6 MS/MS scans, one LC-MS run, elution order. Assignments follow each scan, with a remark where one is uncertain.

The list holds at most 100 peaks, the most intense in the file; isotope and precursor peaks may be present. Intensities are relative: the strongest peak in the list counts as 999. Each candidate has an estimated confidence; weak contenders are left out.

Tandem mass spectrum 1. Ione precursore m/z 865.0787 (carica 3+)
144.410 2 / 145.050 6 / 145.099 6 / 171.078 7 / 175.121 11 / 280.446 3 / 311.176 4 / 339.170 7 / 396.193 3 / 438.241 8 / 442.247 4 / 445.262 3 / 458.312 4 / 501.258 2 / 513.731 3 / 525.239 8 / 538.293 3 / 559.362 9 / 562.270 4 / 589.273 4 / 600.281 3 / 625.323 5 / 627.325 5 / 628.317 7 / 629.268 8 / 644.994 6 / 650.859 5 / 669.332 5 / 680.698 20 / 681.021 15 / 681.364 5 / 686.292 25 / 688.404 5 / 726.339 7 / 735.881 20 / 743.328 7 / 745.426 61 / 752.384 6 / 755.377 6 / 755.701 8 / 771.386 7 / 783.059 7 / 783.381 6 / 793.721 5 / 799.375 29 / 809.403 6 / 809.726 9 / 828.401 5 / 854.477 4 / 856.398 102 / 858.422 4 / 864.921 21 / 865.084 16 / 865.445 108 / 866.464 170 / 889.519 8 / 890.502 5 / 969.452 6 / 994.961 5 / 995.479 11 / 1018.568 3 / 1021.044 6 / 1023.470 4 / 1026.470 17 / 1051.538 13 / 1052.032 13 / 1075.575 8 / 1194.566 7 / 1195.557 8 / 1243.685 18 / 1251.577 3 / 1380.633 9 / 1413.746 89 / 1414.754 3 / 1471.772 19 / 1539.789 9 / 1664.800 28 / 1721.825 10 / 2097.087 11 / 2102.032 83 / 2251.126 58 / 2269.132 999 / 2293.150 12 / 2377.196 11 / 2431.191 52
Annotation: nothing assigned
Peptide: no reliable match

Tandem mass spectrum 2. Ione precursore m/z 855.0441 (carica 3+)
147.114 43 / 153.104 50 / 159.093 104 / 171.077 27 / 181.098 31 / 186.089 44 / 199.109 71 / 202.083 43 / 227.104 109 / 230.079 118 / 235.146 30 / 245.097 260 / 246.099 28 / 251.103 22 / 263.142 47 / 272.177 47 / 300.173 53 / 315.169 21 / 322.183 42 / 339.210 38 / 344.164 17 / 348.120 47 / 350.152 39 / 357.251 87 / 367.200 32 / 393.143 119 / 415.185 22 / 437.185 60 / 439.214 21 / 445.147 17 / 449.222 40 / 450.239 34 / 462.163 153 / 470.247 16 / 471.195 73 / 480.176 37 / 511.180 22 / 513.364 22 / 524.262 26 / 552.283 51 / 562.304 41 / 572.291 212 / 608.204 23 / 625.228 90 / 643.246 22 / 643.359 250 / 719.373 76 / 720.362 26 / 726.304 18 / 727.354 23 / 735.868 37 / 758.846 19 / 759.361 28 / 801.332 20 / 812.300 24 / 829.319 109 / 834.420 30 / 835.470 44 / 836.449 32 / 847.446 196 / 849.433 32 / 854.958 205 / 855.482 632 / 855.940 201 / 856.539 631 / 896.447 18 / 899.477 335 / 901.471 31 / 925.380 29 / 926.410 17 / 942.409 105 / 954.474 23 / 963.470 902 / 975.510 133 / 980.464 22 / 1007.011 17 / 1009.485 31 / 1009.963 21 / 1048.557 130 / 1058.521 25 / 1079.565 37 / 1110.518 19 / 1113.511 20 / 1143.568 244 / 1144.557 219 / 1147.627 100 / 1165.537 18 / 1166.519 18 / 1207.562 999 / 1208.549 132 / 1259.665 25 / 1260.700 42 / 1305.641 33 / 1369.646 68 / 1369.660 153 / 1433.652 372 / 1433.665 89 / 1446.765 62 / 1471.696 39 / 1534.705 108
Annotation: 147.114 (y(1)), 357.251 (y(3)), 719.373 (y(6)), 963.470 (y(8)), 1110.518 (y(9)), 1207.562 (y(10)), 1433.652 (y(12)), 1534.705 (y(13)), 230.079 (b(2)), 393.143 (b(3)), 480.176 (b(4)), 643.246 (b(5)), 829.319 (b(6)), 942.409 (b(7)), 899.477 (y(8)-CH4SO), 1143.568 (y(10)-CH4SO), 1369.660 (y(12)-CH4SO), 758.846 (y(13)-H2O^2), 462.163 (b(4)-H2O), 625.228 (b(5)-H2O), 812.300 (b(6)-NH3), 925.380 (b(7)-NH3), 202.083 (a(2)), 181.098 (internal TP-H2O), 199.109 (internal TP), 227.104 (internal PE), 245.097 (internal PM[+15.9949]), 251.103 (internal YS), 272.177 (internal WL-CO), 300.173 (internal WL), 350.152 (internal YW), 415.185 (internal STPE), 437.185 (internal SYW), 471.195 (internal PEPM[+15.9949]), 159.093 (imm W), 246.099 (internal PM[+15.9949] isotope)
Peptide: NDYSYWLSTPEPM[+15.9949]PM[+15.9949]SM[+15.9949]QPLK (0.50); else NDYSYWLSTPEPM[+15.9949]P[+15.9949]MSM[+15.9949]QPLK (0.15); else NDYSYWLSTPEP[+15.9949]MPM[+15.9949]SM[+15.9949]QPLK (0.05)

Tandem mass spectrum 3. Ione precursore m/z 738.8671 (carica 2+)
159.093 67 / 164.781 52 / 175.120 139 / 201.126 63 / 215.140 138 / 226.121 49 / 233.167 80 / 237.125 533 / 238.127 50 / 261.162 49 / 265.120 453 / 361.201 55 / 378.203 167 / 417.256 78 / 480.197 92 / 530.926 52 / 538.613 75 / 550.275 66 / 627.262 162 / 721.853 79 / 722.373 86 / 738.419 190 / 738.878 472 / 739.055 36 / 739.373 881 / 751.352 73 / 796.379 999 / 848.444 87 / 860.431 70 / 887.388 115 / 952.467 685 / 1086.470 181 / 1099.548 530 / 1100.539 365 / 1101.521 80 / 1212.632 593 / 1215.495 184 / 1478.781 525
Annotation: 175.120 (y(1)), 361.201 (y(2)), 796.379 (y(6)), 952.467 (y(7)), 1099.548 (y(8)), 550.275 (y(8)^2), 1212.632 (y(9)), 265.120 (b(2)), 378.203 (b(3)), 237.125 (a(2)), 233.167 (internal LF-CO), 261.162 (internal LF), 159.093 (imm W), 238.127 (a(2) isotope)
Peptide: TYLFK[+27.9949]GSQYWR (0.90)

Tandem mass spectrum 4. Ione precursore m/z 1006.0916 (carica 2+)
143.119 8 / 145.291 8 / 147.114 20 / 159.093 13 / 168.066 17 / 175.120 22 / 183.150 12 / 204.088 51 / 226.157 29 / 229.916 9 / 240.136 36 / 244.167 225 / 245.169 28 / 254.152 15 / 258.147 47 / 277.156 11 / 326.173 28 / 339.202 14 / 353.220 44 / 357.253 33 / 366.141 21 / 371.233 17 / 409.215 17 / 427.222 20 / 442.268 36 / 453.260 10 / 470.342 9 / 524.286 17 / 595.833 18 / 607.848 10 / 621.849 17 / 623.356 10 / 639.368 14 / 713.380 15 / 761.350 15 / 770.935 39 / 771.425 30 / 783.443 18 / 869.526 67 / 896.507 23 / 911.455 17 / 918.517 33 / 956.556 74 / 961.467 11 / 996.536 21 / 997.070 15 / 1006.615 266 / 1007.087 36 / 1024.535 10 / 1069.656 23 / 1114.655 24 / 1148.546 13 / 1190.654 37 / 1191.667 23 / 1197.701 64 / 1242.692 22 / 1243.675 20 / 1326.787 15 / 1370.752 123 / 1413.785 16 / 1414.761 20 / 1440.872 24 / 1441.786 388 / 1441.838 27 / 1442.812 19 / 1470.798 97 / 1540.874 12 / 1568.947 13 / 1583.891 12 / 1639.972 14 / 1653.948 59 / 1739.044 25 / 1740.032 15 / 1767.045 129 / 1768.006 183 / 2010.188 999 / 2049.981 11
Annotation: 147.114 (y(1)), 244.167 (y(2)), 357.253 (y(3)), 607.848 (y(12)^2), 1653.948 (b(16)), 1767.045 (b(17)), 226.157 (y(2)-H2O), 339.202 (b(3)-H2O), 783.443 (b(15)-NH3^2), 1739.044 (a(17)), 997.070 (parent-NH3^2), 2010.188 (parent), 245.169 (y(2) isotope)
Peptide: KDIVARLQTQASATVAIPK at M+1 (0.30)

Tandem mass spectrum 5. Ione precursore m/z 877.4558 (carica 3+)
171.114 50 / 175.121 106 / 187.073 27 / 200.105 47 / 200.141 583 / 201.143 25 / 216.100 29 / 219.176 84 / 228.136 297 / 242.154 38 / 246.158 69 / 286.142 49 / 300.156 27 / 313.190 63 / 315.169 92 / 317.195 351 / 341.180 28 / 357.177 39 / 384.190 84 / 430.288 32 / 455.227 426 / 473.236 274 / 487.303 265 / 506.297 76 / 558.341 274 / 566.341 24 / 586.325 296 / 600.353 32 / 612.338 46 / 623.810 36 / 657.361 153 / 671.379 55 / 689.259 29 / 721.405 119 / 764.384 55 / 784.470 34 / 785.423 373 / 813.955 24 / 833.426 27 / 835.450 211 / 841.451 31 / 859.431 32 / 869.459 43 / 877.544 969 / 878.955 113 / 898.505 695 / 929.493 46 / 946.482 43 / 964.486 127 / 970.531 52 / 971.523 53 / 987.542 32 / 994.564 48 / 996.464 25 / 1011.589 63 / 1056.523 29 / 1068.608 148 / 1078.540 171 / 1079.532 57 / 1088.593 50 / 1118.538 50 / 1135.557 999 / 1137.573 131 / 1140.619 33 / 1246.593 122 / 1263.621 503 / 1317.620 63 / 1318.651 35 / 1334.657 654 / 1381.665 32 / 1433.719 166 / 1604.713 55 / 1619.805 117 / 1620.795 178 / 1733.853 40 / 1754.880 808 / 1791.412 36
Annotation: 175.121 (y(1)), 246.158 (y(2)), 317.195 (y(3)), 487.303 (y(5)), 558.341 (y(6)), 721.405 (y(7)), 835.450 (y(8)), 964.486 (y(9)), 1078.540 (y(10)), 1135.557 (y(11)), 1263.621 (y(12)), 1334.657 (y(13)), 1433.719 (y(14)), 1619.805 (y(16)), 228.136 (b(2)), 315.169 (b(3)), 473.236 (b(5)), 586.325 (b(6)), 657.361 (b(7)), 785.423 (b(8)), 898.505 (b(9)), 1011.589 (b(10)), 1068.608 (b(11)), 946.482 (y(9)-H2O), 1118.538 (y(11)-NH3), 1246.593 (y(12)-NH3), 1317.620 (y(13)-NH3), 384.190 (b(4)-H2O), 455.227 (b(5)-H2O), 994.564 (b(10)-NH3), 200.141 (a(2)), 171.114 (internal LG), 187.073 (internal GE), 200.105 (internal AQ), 242.154 (internal QL), 286.142 (internal GEV), 300.156 (internal LGE), 313.190 (internal IAQ), 357.177 (internal GEVA), 201.143 (a(2) isotope), 1620.795 (y(16) isotope)
Peptide: [+57.0215]-AVSSAIAQLLGEVAQGNENYAGIAAR (0.70)

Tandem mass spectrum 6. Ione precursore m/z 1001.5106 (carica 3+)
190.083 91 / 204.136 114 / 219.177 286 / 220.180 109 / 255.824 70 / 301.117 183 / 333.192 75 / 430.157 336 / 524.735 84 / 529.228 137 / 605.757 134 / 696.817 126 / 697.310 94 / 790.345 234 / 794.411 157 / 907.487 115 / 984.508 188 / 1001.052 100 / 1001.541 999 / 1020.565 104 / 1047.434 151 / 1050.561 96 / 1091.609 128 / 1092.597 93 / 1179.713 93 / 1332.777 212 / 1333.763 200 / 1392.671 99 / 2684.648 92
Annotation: 204.136 (y(2)), 794.411 (y(7)), 907.487 (y(8)), 1020.565 (y(9)), 1091.609 (y(10)), 1332.777 (y(13)), 301.117 (b(2)), 430.157 (b(3)), 529.228 (b(4)), 790.345 (b(6)), 1047.434 (b(8))
Peptide: [+57.0215]-DQEVNFQEYVTFLGALALIYNEALKG (0.40)

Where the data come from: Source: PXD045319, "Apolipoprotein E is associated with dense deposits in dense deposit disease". In terms of species, the sample is from Homo sapiens. The proteins underwent trypsin digestion.